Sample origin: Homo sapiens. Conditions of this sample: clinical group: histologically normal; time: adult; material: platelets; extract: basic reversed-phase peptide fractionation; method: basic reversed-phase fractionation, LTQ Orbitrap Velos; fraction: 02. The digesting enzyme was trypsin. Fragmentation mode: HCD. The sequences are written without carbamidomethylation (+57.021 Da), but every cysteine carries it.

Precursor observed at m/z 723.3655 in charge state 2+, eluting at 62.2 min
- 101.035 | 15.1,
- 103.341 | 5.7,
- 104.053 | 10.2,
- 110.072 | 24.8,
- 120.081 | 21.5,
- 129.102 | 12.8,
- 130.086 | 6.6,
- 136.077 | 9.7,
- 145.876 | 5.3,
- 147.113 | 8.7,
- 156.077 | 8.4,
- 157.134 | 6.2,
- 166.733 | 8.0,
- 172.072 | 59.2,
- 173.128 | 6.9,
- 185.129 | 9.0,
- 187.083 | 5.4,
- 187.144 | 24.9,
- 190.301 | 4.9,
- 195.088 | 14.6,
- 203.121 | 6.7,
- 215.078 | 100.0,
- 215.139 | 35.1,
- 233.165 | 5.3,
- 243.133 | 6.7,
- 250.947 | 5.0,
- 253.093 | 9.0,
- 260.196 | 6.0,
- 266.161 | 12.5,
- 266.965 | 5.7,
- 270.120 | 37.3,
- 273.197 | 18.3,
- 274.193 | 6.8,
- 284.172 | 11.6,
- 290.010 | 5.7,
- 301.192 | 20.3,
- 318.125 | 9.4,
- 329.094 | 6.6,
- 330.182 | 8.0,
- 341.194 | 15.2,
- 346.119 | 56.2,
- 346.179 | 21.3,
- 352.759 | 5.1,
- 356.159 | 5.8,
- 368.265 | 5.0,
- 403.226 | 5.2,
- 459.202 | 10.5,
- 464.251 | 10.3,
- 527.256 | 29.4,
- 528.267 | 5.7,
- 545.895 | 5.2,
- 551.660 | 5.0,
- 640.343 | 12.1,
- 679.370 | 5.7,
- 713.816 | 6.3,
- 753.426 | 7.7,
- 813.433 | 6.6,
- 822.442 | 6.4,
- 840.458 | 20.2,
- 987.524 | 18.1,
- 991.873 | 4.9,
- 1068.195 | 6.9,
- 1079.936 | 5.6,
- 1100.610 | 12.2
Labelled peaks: y1 147.11; y2 284.17; y3 341.19; y5 527.26; y6 640.34; y7 753.43; y8 840.46; y9 987.52; y10 1100.61; b1 101.04; b2 215.08; b3 346.12; b4 459.20; y1-H2O 129.10; y1-NH3 130.09; y2-H2O 266.16; y8-H2O 822.44; b3-NH3 329.09; a2 187.08; a3 318.13; GH internal 195.09; imm M 104.05; imm H 110.07; imm F 120.08
Putative peptide: (+43.01)-GNMLFSLIGEGHK - 99%
Formula: C63H100N18O19S | Calculated monoisotopic mass: 1444.7133 Da | Intensity explained: 51% | Backbone bonds with an ion: 11 of 12 | Protein: NHL repeat-containing protein 2 (NHLRC2, Q8NBF2) | Position in protein: 172-184 | Taxon: Homo sapiens | Precursor neutral mass: 1444.716 Da